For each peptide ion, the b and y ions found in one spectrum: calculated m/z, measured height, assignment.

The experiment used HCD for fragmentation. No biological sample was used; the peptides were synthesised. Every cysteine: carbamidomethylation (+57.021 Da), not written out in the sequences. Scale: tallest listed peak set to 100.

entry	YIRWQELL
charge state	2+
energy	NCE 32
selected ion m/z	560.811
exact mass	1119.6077
ProductMz, rel. int. %, label
132.102, 19.0, y1
245.186, 13.0, y2
277.155, 4.0, b2
374.200, 4.0, b5^2
433.256, 7.0, b3
438.722, 12.0, b6^2
619.335, 4.0, b4
747.394, 21.0, b5
844.468, 12.0, y6
876.436, 100.0, b6
957.552, 3.0, y7
989.520, 19.0, b7
$$$$

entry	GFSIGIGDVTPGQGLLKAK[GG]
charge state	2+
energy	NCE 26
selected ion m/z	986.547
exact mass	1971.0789
ProductMz, rel. int. %, label
205.097, 3.0, b2
261.156, 10.0, y1
292.129, 11.0, b3
332.193, 13.0, y2
405.213, 4.0, b4
460.288, 15.0, y3
462.235, 8.0, b5
513.309, 2.0, y9^2
563.833, 1.0, y10^2
573.372, 9.0, y4
575.319, 9.0, b6
632.340, 2.0, b7
686.456, 2.0, y5
699.391, 3.0, y13^2
743.477, 11.0, y6
747.367, 6.0, b8
755.933, 6.0, y14^2
784.444, 22.0, y15^2
840.986, 13.0, y16^2
846.436, 6.0, b9
856.473, 1.0, b18^2
871.536, 2.0, y7
884.502, 16.0, y17^2
928.557, 6.0, y8
947.483, 14.0, b10
958.036, 3.0, y18^2
1025.610, 100.0, y9
1126.658, 41.0, y10
1225.726, 14.0, y11
1229.616, 3.0, b13
1286.638, 1.0, b14
1340.753, 10.0, y12
1397.775, 54.0, y13
1399.722, 2.0, b15
1510.859, 6.0, y14
1512.806, 2.0, b16
1567.880, 18.0, y15
1640.901, 2.0, b17
1711.938, 3.0, b18
$$$$

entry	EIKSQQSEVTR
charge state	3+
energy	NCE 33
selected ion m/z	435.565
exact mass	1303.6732
ProductMz, rel. int. %, label
175.119, 34.0, y1
276.167, 48.0, y2
375.235, 98.0, y3
504.278, 65.0, y4
515.264, 5.0, b9^2
531.781, 17.0, y9^2
591.310, 100.0, y5
719.368, 11.0, y6
847.427, 2.0, y7
934.459, 13.0, y8
$$$$

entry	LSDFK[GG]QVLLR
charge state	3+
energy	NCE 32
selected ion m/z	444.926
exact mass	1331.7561
ProductMz, rel. int. %, label
175.119, 44.0, y1
201.123, 26.0, b2
201.147, 4.0, y3^2
288.203, 44.0, y2
316.150, 17.0, b3
353.182, 3.0, b5^2
401.287, 100.0, y3
435.780, 11.0, y6^2
463.219, 4.0, b4
500.355, 84.0, y4
509.314, 17.0, y7^2
566.827, 4.0, y8^2
610.343, 5.0, y9^2
628.414, 85.0, y5
705.357, 6.0, b5
833.415, 4.0, b6
870.552, 16.0, y6
1017.620, 5.0, y7
$$$$

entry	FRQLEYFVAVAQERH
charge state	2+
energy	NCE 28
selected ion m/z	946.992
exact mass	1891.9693
ProductMz, rel. int. %, label
156.077, 25.0, y1
304.177, 20.0, b2
312.178, 26.0, y2
432.235, 5.0, b3
545.319, 5.0, b4
640.316, 10.0, y5
674.362, 22.0, b5
795.407, 4.0, y13^2
810.422, 10.0, y7
869.457, 100.0, b14^2
909.490, 10.0, y8
984.494, 7.0, b7
1056.558, 8.0, y9
1154.599, 5.0, b9
1219.622, 24.0, y10
1253.668, 8.0, b10
1348.664, 7.0, y11
1581.806, 12.0, b13
1589.807, 12.0, y13
$$$$

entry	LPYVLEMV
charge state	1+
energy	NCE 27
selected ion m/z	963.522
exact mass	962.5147
ProductMz, rel. int. %, label
211.144, 18.0, b2
249.127, 10.0, y2
374.207, 52.0, b3
473.276, 100.0, b4
586.360, 43.0, b5
715.403, 71.0, b6
846.443, 28.0, b7
850.438, 11.0, y7
$$$$

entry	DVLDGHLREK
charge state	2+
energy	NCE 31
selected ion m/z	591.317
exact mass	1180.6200
ProductMz, rel. int. %, label
147.113, 7.0, y1
215.103, 71.0, b2
276.155, 5.0, y2
328.187, 11.0, b3
341.703, 4.0, y5^2
370.214, 43.0, y6^2
427.728, 26.0, y7^2
432.257, 22.0, y3
443.214, 9.0, b4
453.743, 4.0, b8^2
484.270, 100.0, y8^2
518.265, 7.0, b9^2
533.804, 30.0, y9^2
545.341, 24.0, y4
637.294, 12.0, b6
682.399, 19.0, y5
739.421, 80.0, y6
750.378, 2.0, b7
854.448, 86.0, y7
906.479, 6.0, b8
967.532, 61.0, y8
1035.522, 7.0, b9
$$$$

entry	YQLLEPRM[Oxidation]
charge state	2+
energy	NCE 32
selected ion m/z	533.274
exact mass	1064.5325
ProductMz, rel. int. %, label
292.129, 97.0, b2
405.213, 19.0, b3
419.207, 68.0, y3
548.250, 30.0, y4
661.334, 64.0, y5
774.418, 100.0, y6
902.476, 6.0, y7
$$$$

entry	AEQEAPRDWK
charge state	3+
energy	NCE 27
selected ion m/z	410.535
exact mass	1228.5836
ProductMz, rel. int. %, label
147.113, 13.0, y1
201.087, 48.0, b2
329.146, 7.8, b3
333.192, 100.0, y2
351.190, 18.2, y5^2
386.709, 18.2, y6^2
448.219, 2.6, y3
451.230, 24.7, y7^2
515.259, 49.3, y8^2
579.781, 24.7, y9^2
604.320, 1.3, y4
701.373, 27.3, y5
772.410, 24.7, y6
901.453, 10.4, y7
$$$$

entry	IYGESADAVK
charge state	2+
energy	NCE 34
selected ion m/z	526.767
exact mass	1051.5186
ProductMz, rel. int. %, label
147.113, 9.0, y1
246.181, 7.0, y2
277.155, 11.0, b2
317.218, 15.0, y3
334.176, 3.0, b3
432.245, 9.0, y4
470.225, 2.0, y9^2
503.282, 5.0, y5
590.314, 20.0, y6
719.357, 7.0, y7
776.378, 100.0, y8
939.442, 45.0, y9
$$$$

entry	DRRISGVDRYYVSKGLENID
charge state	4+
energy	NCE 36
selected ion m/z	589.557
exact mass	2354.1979
ProductMz, rel. int. %, label
134.045, 10.0, y1
214.622, 6.0, b3^2
247.129, 21.0, y2
352.528, 6.0, b9^3
392.725, 4.0, b7^2
450.238, 28.0, b8^2
461.237, 3.0, b11^3
494.260, 11.0, b12^3
523.271, 44.0, b13^3
565.969, 27.0, b14^3
569.293, 7.0, y10^2
584.976, 36.0, b15^3
603.298, 8.0, y5
622.671, 49.0, b16^3
665.685, 100.0, b17^3
703.699, 39.0, b18^3
740.886, 8.0, b12^2
784.402, 9.0, b13^2
876.961, 6.0, b15^2
$$$$

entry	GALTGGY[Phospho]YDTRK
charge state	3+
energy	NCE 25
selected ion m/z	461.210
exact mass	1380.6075
ProductMz, rel. int. %, label
129.066, 6.0, b2
147.113, 2.0, y1
202.634, 3.0, y3^2
242.150, 6.0, b3
343.198, 4.0, b4
404.262, 6.0, y3
463.194, 3.0, y6^2
491.705, 15.0, y7^2
519.289, 4.0, y4
520.216, 75.0, y8^2
570.740, 100.0, y9^2
627.282, 22.0, y10^2
682.352, 6.0, y5
925.382, 1.0, y6
982.403, 2.0, y7
1039.424, 6.0, y8
$$$$

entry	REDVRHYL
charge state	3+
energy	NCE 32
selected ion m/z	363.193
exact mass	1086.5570
ProductMz, rel. int. %, label
132.102, 12.0, y1
286.151, 14.0, b2
295.165, 9.0, y2
328.677, 69.0, b5^2
344.200, 11.0, y5^2
397.207, 26.0, b6^2
401.178, 100.0, b3
432.224, 2.0, y3
478.738, 3.0, b7^2
500.246, 13.0, b4
588.325, 5.0, y4
656.347, 28.0, b5
687.394, 1.0, y5
$$$$